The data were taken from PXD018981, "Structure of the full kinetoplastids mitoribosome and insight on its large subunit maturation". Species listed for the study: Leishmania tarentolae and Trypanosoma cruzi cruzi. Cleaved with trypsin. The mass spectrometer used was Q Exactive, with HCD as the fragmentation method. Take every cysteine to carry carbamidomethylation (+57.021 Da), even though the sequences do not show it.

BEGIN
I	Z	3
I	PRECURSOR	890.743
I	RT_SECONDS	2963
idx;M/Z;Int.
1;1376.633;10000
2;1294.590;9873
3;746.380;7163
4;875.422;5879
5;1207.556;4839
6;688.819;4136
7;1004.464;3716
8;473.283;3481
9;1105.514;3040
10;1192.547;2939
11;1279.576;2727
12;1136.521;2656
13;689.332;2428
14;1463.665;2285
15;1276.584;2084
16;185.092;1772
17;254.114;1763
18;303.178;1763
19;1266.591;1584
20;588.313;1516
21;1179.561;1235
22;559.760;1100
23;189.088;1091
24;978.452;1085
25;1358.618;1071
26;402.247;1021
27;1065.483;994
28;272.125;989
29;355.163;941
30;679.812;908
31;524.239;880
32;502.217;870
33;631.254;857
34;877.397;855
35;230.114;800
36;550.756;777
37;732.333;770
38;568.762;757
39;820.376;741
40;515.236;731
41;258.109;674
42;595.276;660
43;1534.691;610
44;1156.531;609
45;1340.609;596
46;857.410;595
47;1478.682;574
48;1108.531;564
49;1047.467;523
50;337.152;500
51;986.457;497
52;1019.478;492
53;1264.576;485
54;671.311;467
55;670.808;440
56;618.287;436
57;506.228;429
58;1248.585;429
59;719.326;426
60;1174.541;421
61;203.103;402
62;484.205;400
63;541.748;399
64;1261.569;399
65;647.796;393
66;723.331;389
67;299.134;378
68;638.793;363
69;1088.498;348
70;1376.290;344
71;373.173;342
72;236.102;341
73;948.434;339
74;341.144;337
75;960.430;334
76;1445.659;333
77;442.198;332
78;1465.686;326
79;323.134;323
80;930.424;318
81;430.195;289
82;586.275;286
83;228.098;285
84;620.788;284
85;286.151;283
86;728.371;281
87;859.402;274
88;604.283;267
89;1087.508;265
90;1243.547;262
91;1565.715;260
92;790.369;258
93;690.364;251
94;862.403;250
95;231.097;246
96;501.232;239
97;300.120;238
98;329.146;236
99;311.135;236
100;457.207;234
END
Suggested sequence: STSADRTTGTSAASPSSTEEGTDAVQR 99%
PTMs: none
Calculated monoisotopic mass: 2669.2012 Da
Bonds covered: 20 of 26
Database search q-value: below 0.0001
Source protein: Uncharacterized protein (LtaPh_1503300, A0A640KHI2)
Protein positions: 624-650
Stretches of unproven order: S1-T2, S3-R6, G21-T22, Q26-R27
What each peak is:
| m/z | ion |
|---|---|
| 185.092 | int. SP |
| 189.088 | b2 |
| 203.103 | int. TT |
| 230.114 | int. SAA |
| 231.097 | int. TE |
| 254.114 | int. SPS-H2O |
| 258.109 | b3-H2O |
| 272.125 | int. SPS |
| 286.151 | y2-NH3 |
| 303.178 | y2 |
| 329.146 | b4-H2O |
| 373.173 | int. PSST |
| 402.247 | y3 |
| 430.195 | b9-H2O++ |
| 473.283 | y4 |
| 502.217 | int. PSSTE |
| 524.239 | b11-H2O++ |
| 559.760 | b12-H2O++ |
| 568.762 | b12++ |
| 588.313 | y5 |
| 595.276 | b13-H2O++ |
| 604.283 | b13++ |
| 618.287 | b6 |
| 631.254 | int. PSSTEE |
| 638.793 | b14-H2O++ |
| 647.796 | b14++ |
| 679.812 | y13-H2O++ |
| 688.819 | y13++ |
| 719.326 | b7 |
| 723.331 | y14-H2O++ |
| 728.371 | y7-H2O |
| 732.333 | y14++ |
| 746.380 | y7 |
| 820.376 | b8 |
| 857.410 | y8-H2O |
| 875.422 | y8 |
| 877.397 | b9 |
| 960.430 | b10-H2O |
| 978.452 | b10 |
| 986.457 | y9-H2O |
| 1004.464 | y9 |
| 1047.467 | b11-H2O |
| 1065.483 | b11 |
| 1087.508 | y10-H2O |
| 1088.498 | y10-NH3 |
| 1105.514 | y10 |
| 1108.531 | a12 |
| 1136.521 | b12 |
| 1174.541 | y11-H2O |
| 1179.561 | a13 |
| 1192.547 | y11 |
| 1207.556 | b13 |
| 1261.569 | y12-H2O |
| 1266.591 | a14 |
| 1276.584 | b14-H2O |
| 1279.576 | y12 |
| 1294.590 | b14 |
| 1358.618 | y13-H2O |
| 1376.633 | y13 |
| 1445.659 | y14-H2O |
| 1463.665 | y14 |
| 1478.682 | b16 |
| 1534.691 | y15 |
| 1565.715 | b17 |